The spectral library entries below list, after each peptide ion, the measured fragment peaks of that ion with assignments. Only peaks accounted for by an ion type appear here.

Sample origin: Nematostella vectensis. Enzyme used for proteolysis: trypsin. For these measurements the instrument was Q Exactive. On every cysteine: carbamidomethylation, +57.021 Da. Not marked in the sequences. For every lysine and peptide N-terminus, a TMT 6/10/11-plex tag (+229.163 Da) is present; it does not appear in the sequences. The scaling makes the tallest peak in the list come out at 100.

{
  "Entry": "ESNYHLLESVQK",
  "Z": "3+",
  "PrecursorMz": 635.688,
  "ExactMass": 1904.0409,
  "masses": [110.071, 136.075, 199.180, 223.154, 227.174, 230.169, 243.133, 251.149, 359.211, 376.274, 446.242, 486.322, 487.303, 504.332, 532.290, 560.286, 603.400, 690.432, 695.353, 723.348, 801.463, 819.474, 832.411, 860.407, 932.557, 945.496, 973.491, 1045.641, 1086.575, 1215.615, 1284.636],
  "heights": [100, 11, 3, 2, 2, 15, 1, 2, 2, 14, 1, 2, 4, 16, 1, 15, 6, 13, 11, 43, 2, 11, 25, 47, 9, 4, 14, 3, 4, 3, 2],
  "ann": ["imm H", "imm Y", "LL-28 internal", "HL-28 internal", "LL internal", "cleaved tag", "LE internal", "HL internal", "b1", "y1", "b2", "y2-18", "y2-17", "y2", "a3", "b3", "y3", "y4", "a4", "b4", "y5-18", "y5", "a5", "b5", "y6", "a6", "b6", "y7", "b7", "b8", "b9-18"]
}
Conf.: 99%